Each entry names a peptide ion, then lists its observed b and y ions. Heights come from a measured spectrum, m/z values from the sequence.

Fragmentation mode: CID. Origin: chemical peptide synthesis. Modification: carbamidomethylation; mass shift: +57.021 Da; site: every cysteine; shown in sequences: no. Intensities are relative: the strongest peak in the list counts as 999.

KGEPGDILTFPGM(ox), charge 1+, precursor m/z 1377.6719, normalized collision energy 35
[467.196, 10] y4
[568.244, 10] y5
[584.267, 90] b6
[681.328, 20] y6
[697.352, 60] b7
[794.412, 40] y7
[810.436, 140] b8
[911.483, 140] b9
[1058.552, 999] b10
[1063.513, 110] y10
[1155.604, 30] b11
[1192.555, 10] y11
[1212.626, 60] b12
[1249.577, 50] y12

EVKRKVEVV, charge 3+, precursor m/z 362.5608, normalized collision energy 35
[118.086, 60] y1
[357.213, 999] b3
[435.264, 20] b7(2+)
[484.798, 290] b8(2+)

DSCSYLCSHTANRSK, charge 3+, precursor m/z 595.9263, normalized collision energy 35
[203.066, 30] b2
[363.097, 30] b3
[450.129, 20] b4
[450.736, 40] y8(2+)
[504.289, 10] y4
[530.751, 130] y9(2+)
[555.703, 20] b9(2+)
[575.326, 10] y5
[587.293, 300] y10(2+)
[668.825, 400] y11(2+)
[712.341, 999] y12(2+)
[726.276, 20] b6
[792.356, 589] y13(2+)
[820.333, 10] b14(2+)
[835.872, 10] y14(2+)

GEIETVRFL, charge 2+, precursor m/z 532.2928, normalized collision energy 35
[187.071, 140] b2
[279.170, 709] y2
[300.155, 300] b3
[382.719, 30] y6(2+)
[393.211, 70] b7(2+)
[429.198, 360] b4
[435.271, 809] y3
[439.261, 999] y7(2+)
[466.745, 629] b8(2+)
[503.782, 330] y8(2+)
[629.314, 310] b6
[635.388, 739] y5
[764.430, 819] y6
[785.415, 979] b7
[877.514, 230] y7
[932.484, 290] b8

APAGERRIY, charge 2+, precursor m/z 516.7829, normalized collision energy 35
[169.097, 138] b2
[182.081, 69] y1
[240.134, 69] b3
[295.165, 69] y2
[297.156, 34] b4
[304.187, 344] y4(2+)
[368.709, 69] y5(2+)
[369.704, 999] b7(2+)
[397.219, 103] y6(2+)
[426.198, 999] b5
[432.738, 207] y7(2+)
[451.266, 276] y3
[481.264, 241] y8(2+)
[582.299, 69] b6
[607.367, 827] y4

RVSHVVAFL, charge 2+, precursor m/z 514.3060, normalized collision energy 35
[279.170, 150] y2
[290.172, 50] b5(2+)
[339.706, 200] b6(2+)
[350.207, 50] y3
[375.224, 999] b7(2+)
[436.255, 20] y8(2+)
[449.276, 869] y4
[480.268, 70] b4
[548.344, 10] y5
[579.336, 140] b5
[678.405, 240] b6
[749.442, 280] b7
[896.510, 20] b8

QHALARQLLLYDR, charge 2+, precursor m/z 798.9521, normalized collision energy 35
[266.125, 27] b2
[290.146, 27] y2
[337.162, 27] b3
[450.246, 27] b4
[453.209, 146] y3
[459.767, 27] b8(2+)
[460.764, 13] y7(2+)
[516.309, 40] b9(2+)
[521.283, 40] b5
[538.814, 53] y8(2+)
[566.293, 120] y4
[572.851, 107] b10(2+)
[574.333, 27] y9(2+)
[630.875, 40] y10(2+)
[654.383, 40] b11(2+)
[666.393, 93] y11(2+)
[677.384, 40] b6
[679.377, 93] y5
[711.896, 67] b12(2+)
[734.923, 160] y12(2+)
[792.461, 93] y6
[805.443, 27] b7
[918.527, 67] b8
[920.520, 146] y7
[1031.611, 107] b9
[1144.695, 133] b10
[1307.758, 53] b11
[1422.785, 999] b12

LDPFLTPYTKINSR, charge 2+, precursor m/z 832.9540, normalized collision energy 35
[441.246, 20] y7(2+)
[473.239, 20] b4
[489.278, 20] y4
[540.296, 10] y9(2+)
[586.324, 40] b5
[596.838, 20] y10(2+)
[670.372, 10] y11(2+)
[687.371, 60] b6
[718.898, 999] y12(2+)
[776.412, 30] y13(2+)
[978.537, 320] y8
[1079.584, 160] y9
[1192.668, 40] y10

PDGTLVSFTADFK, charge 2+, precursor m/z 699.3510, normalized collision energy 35
[213.087, 30] b2
[270.108, 50] b3
[294.181, 220] y2
[371.156, 90] b4
[409.208, 50] y3
[457.735, 10] y8(2+)
[480.245, 60] y4
[484.240, 120] b5
[581.293, 110] y5
[583.309, 300] b6
[670.341, 60] b7
[728.361, 190] y6
[815.393, 999] y7
[817.409, 30] b8
[914.462, 779] y8
[918.457, 20] b9
[989.494, 20] b10
[1027.546, 310] y9
[1104.521, 410] b11
[1128.594, 50] y10
[1185.615, 200] y11
[1251.589, 20] b12
[1300.642, 80] y12

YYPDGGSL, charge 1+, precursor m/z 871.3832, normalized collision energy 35
[327.134, 30] b2
[539.214, 10] b4
[545.257, 999] y6
[596.235, 10] b5
[653.257, 50] b6
[708.320, 10] y7
[740.289, 90] b7

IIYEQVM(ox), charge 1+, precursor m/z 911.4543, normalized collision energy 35
[265.122, 20] y2
[390.239, 20] b3
[393.180, 90] y3
[519.281, 110] b4
[522.223, 60] y4
[647.340, 360] b5
[685.286, 310] y5
[746.408, 999] b6